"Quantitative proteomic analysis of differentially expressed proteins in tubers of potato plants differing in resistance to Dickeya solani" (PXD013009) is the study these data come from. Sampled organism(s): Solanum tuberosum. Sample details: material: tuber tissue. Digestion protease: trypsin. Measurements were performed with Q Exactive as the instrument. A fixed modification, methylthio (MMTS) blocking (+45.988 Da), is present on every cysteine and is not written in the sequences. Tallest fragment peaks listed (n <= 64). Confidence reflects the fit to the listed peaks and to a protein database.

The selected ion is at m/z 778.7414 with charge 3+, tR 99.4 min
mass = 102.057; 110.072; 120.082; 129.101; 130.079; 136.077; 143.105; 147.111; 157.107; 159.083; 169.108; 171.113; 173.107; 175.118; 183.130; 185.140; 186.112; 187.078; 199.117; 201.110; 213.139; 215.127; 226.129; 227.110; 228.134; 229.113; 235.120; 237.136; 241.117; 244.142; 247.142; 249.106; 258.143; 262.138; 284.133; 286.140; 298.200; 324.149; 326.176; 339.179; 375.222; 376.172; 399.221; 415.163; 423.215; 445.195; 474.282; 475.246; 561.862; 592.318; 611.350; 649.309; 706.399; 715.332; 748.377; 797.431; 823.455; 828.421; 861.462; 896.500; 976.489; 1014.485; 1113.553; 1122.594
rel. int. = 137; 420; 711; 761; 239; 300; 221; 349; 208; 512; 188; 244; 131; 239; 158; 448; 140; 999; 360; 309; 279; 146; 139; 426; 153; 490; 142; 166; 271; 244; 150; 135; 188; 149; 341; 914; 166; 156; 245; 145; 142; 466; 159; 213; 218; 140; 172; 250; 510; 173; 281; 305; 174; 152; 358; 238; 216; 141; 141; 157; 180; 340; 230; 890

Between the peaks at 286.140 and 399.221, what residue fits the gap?
Delta = 113.081; match: leucine or isoleucine (L/I) (residue mass 113.084).

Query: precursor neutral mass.
First m/z − 1.00728, then × 3: 2333.202 Da.

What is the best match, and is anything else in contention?
DAVINSDGKNVVPEVWHVLDK
Reliability: 0.99

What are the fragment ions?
[(110.072, "Imm-H"), (129.101, "y1-18"), (147.111, "y1"), (258.143, "a3"), (262.138, "y2"), (286.140, "b3"), (375.222, "y3"), (399.221, "b4"), (423.215, "int VWH"), (611.350, "y5"), (649.309, "int PEVWH"), (715.332, "b7"), (748.377, "int PEVWHV"), (797.431, "y6"), (896.500, "y7"), (1014.485, "b10"), (1113.553, "b11"), (1122.594, "y9")]